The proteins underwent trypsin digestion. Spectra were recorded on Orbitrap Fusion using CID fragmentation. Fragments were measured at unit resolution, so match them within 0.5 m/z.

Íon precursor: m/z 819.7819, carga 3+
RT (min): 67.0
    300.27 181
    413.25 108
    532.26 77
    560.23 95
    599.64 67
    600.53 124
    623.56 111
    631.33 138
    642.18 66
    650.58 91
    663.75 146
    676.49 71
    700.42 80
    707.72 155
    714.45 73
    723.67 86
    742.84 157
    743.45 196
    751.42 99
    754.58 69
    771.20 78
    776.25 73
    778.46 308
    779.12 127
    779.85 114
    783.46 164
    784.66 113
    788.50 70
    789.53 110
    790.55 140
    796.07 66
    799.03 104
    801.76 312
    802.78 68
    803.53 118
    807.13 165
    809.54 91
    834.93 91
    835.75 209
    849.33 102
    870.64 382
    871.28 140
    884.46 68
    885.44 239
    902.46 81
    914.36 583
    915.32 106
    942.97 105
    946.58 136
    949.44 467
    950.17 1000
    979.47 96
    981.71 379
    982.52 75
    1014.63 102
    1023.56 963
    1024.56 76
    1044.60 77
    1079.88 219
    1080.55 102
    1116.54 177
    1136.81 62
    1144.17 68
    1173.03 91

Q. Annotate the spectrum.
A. 300.27 is b3, 413.25 is b4, 532.26 is a5, 560.23 is b5, 631.33 is b6, 663.75 is y11^2+, 700.42 is b7-18, 707.72 is y12^2+, 742.84 is y13^2+, 778.46 is y14^2+, 779.12 is b16^2+, 789.53 is b8, 834.93 is y15^2+, 870.64 is y16^2+, 902.46 is b9, 914.36 is y17^2+, 949.44 is y18^2+, 1044.60 is b11, 1079.88 is y20^2+, 1144.17 is y21^2+, 1173.03 is y22^2+

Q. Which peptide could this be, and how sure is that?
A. LGELFASAIAASQPEAREEVLQK 99%

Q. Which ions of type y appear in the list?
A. y11, y12, y13, y14, y15, y16, y17, y18, y20, y21 and y22.

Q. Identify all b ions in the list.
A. b3, b4, b5, b6, b8, b9, b11 and b16.

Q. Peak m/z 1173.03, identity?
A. Peak at m/z 1173.03, assigned y22^2+: the last 22 residues (GELFASAIAASQPEAREEVLQK), charge 2+.